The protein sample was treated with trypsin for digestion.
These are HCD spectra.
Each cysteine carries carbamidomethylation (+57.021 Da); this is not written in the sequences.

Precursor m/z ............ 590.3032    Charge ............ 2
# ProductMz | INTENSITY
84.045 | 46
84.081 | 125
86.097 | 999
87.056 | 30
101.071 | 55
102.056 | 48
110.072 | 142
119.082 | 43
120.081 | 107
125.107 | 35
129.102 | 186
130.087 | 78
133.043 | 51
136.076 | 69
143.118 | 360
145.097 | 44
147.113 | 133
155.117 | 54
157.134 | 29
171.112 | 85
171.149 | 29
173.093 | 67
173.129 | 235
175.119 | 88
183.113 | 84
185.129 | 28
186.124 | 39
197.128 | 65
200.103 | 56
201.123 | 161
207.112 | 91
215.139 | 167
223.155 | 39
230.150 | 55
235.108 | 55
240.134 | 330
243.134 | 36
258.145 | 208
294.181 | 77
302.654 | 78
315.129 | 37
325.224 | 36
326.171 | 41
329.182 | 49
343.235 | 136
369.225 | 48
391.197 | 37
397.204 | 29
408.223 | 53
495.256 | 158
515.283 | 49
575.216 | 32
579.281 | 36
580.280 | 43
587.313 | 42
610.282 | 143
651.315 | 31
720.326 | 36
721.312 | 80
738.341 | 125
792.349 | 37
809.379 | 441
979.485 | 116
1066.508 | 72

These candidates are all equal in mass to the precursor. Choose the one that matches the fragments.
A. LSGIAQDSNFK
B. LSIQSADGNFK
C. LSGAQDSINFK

Select A (LSGIAQDSNFK). Series b and y, matched ions: 11 for A, 9 for B and 8 for C.

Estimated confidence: 99%
What each peak is: imm(L/I) at 86.097, y7+ at 809.379, internal-GI-CO at 143.118, b3-H2O+ at 240.134, a2+ at 173.129, b3+ at 258.145, y1-H2O+ at 129.102, b2+ at 201.123, y4+ at 495.256, y5+ at 610.282, y1+ at 147.113, imm(K-NH3) at 84.081, y6+ at 738.341, y9+ at 979.485, imm(F) at 120.081, internal-GI at 171.112, b2-H2O+ at 183.113, y6-NH3+ at 721.312, y1-NH3+ at 130.087, y2+ at 294.181, y10+ at 1066.508, internal-AQ at 200.103, a3+ at 230.150, imm(Q) at 101.071, y3+ at 408.223, internal-SGIA at 329.182, imm(Q-NH3) at 84.045, y3-NH3+ at 391.197, internal-AQD at 315.129, y7-NH3+ at 792.349, y6-H2O+ at 720.326, imm(N) at 87.056, internal-IA-CO at 157.134, internal-IA at 185.129